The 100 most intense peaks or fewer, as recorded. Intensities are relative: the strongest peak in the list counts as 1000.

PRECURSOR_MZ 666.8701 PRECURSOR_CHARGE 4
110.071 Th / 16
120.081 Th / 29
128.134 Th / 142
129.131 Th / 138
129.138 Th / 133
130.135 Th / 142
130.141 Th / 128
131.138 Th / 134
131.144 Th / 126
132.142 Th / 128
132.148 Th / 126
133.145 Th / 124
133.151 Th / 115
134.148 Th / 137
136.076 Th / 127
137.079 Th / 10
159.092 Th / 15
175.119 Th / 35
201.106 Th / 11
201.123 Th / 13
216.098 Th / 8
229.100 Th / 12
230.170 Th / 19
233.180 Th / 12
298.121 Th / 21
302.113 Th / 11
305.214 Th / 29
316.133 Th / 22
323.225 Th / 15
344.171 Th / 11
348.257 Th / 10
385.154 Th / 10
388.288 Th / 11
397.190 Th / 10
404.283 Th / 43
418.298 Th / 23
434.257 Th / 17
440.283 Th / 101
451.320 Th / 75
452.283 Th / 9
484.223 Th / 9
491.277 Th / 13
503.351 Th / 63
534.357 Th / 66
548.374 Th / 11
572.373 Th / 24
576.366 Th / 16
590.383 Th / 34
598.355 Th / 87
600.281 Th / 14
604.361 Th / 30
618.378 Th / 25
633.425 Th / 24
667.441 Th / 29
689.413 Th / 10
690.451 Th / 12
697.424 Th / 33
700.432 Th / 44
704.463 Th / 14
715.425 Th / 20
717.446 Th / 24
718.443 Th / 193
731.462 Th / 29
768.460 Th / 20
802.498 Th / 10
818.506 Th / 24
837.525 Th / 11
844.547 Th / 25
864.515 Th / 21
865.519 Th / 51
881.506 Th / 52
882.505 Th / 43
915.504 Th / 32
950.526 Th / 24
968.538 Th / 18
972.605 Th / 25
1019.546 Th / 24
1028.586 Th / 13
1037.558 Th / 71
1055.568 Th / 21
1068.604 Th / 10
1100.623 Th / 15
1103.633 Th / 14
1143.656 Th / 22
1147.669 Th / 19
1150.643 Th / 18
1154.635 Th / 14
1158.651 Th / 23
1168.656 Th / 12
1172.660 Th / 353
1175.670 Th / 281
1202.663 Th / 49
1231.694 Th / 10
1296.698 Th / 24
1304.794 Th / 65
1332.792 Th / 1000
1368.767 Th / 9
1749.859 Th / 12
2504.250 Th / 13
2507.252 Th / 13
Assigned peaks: 718.443 [b4], 130.135 [tag reporter], 128.134 [tag reporter], 129.131 [tag reporter], 134.148 [tag reporter], 131.138 [tag reporter], 129.138 [tag reporter], 130.141 [tag reporter], 132.142 [tag reporter], 136.076 [Y immonium], 131.144 [tag reporter], 132.148 [tag reporter], 133.145 [tag reporter], 133.151 [tag reporter], 598.355 [y2], 451.320 [y1], 1037.558 [b7-H2O], 534.357 [y2-CH4SO], 503.351 [b2], 881.506 [b5], 700.432 [b4-H2O], 882.505 [b5 M+1], 404.283 [b1], 590.383 [b3], 697.424 [y3], 305.214 [whole tag], 572.373 [b3-H2O], 633.425 [y3-CH4SO], 950.526 [b6-H2O], 818.506 [y5-CH4SO], 1296.698 [y9], 316.133 [internal-SPM], 298.121 [internal-SPM-H2O], 1055.568 [b7], 768.460 [y4], 968.538 [b6], 1150.643 [b8-H2O], 600.281 [internal-PMSVNA], 704.463 [y4-CH4SO], 1168.656 [b8], 690.451 [a4], 1068.604 [y7], 137.079 [Y immonium M+1], 1368.767 [b10]
Candidates, best first:
* [TMTpro]-VVSQYSSLLSPMSVNAVM[Oxidation]K[TMTpro], probability 99%
Elemental formula: C105[13C]14H200N24[15N]4O35S2
Explained intensity: 51%
Protein match: T-complex protein 1 subunit delta (Cct4, Q7TPB1)
Protein positions: 175-193
Protein's organism: Rattus norvegicus
Neutral mass: 2663.451 Da
Order taken from the database: L9-S10, P11-M12, S13-N15

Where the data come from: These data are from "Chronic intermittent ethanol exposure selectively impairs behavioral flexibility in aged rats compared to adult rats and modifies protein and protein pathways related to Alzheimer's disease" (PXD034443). The sample was sourced from Rattus norvegicus. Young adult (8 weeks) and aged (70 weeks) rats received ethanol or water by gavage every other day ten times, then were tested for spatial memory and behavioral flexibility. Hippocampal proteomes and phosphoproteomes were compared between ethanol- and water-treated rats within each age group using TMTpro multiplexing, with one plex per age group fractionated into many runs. Recorded for this sample: material: hippocampus; time: aged (70 weeks old at start); tmt mix: ethanol gavage and water gavage rats; fraction: 19. Protease: trypsin. Measurements were performed with Q Exactive HF as the instrument.